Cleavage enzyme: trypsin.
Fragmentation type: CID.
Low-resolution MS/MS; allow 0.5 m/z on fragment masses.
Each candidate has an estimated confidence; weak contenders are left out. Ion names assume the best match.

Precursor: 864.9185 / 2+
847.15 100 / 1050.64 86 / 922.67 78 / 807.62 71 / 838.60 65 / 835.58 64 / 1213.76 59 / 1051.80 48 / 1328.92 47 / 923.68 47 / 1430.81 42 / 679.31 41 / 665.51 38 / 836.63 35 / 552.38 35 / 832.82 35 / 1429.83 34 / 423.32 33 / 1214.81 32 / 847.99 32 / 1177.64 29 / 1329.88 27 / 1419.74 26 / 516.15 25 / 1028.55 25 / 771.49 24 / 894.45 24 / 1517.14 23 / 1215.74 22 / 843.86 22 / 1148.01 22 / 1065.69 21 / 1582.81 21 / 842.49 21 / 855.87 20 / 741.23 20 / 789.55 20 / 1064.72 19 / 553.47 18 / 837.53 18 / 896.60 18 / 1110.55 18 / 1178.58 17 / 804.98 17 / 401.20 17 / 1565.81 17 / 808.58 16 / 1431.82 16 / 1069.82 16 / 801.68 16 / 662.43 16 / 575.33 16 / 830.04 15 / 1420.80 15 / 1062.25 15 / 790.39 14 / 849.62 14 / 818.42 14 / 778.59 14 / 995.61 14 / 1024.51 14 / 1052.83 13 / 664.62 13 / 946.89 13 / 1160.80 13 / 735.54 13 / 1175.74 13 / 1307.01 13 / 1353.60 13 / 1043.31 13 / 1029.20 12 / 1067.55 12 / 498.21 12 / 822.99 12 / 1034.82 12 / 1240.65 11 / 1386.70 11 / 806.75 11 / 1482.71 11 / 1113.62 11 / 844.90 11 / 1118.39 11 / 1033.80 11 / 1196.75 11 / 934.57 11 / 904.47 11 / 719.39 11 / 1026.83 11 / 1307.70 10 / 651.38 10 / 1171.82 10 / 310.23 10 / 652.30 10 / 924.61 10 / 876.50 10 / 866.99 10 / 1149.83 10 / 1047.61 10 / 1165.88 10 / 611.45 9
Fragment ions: 310.23 [y(2) +YK], 423.32 [y(3) +L], 552.38 [y(4) +E], 665.51 [y(5) +L], 778.59 [y(6) +L], 835.58 [y(7) +G], 922.67 [y(8) +S], 1050.64 [y(9) +Q], 1213.76 [y(10) +Y], 1328.92 [y(11) +D], 1429.83 [y(12) +T], 807.62 [y(14)^2 +PS], 401.20 [b(4)], 516.15 [b(5) +D], 679.31 [b(6) +Y], 894.45 [b(8) +QS], 1177.64 [b(11) +GLL], 1419.74 [b(13) +EL], 1582.81 [b(14) +Y], 1196.75 [y(10)-17], 498.21 [b(5)-18], 876.50 [b(8)-18], 1565.81 [b(14)-17], 651.38 [a(6)], 855.87 [p-18^2], 836.63 [y(7) iso1], 923.68 [y(8) iso1], 1051.80 [y(9) iso1], 1178.58 [b(11) iso1], 1214.81 [y(10) iso1], 1329.88 [y(11) iso1], 1420.80 [b(13) iso1]
Top candidate: DPSTDYQSGLLELYK
How sure: 99%
Modifications: none
Calculated mass: 1727.8254 Da
Error: -1.7 ppm
Share of listed intensity explained: 47%
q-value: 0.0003
Source protein: DNA-directed RNA polymerase subunit beta (rpoB, A0A1M5ZRY5)
Taxon: Butyrivibrio fibrisolvens
Precursor neutral mass: 1727.822 Da
Residues whose order the peaks leave open: P2-S3